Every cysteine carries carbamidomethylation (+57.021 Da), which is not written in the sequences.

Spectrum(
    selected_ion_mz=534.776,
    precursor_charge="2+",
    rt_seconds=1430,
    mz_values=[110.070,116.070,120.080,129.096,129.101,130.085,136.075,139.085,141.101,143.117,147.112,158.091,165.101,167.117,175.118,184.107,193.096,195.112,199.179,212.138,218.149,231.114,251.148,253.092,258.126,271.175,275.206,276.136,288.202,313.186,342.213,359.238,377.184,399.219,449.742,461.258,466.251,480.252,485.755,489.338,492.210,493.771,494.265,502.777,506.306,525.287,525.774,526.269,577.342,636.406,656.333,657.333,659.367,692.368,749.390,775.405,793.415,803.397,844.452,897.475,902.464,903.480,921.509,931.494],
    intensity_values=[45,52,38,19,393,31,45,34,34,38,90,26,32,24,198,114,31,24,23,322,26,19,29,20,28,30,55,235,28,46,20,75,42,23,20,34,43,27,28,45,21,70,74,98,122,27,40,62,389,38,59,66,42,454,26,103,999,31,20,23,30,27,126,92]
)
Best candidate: M(+15.99)KTDAFALR, probability 99%
Modifications: oxidation on M1 | Elemental formula: C46H77N13O14S | Calculated monoisotopic mass: 1067.5434 Da | Bonds covered: 8 of 8 | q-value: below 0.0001 | Protein: Glycine dehydrogenase (decarboxylating) (gcvP, A5FMT0) | Species: Flavobacterium johnsoniae
Ions assigned:
  120.080 imm. F
  158.091 y1-NH3
  175.118 y1
  212.138 b2-CH4SO
  258.126 b2-H2O
  271.175 y2-NH3
  276.136 b2
  288.202 y2
  313.186 b3-CH4SO
  342.213 y3-NH3
  359.238 y3
  377.184 b3
  461.258 y8++
  492.210 b4
  502.777 prec-CH4SO++
  506.306 y4
  525.774 prec-H2O++
  577.342 y5
  692.368 y6
  775.405 y7-H2O
  793.415 y7
  921.509 y8

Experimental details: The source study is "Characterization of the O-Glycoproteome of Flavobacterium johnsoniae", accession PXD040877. The analysed material came from Flavobacterium johnsoniae UW101. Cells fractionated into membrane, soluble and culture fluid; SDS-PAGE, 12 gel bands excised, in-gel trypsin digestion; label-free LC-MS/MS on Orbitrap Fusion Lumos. Sample details: strain: UW101; material: soluble fraction; extract: SDS-PAGE gel bands, trypsin digest. Digestion protease: trypsin. The peptides were measured on Orbitrap Fusion Lumos.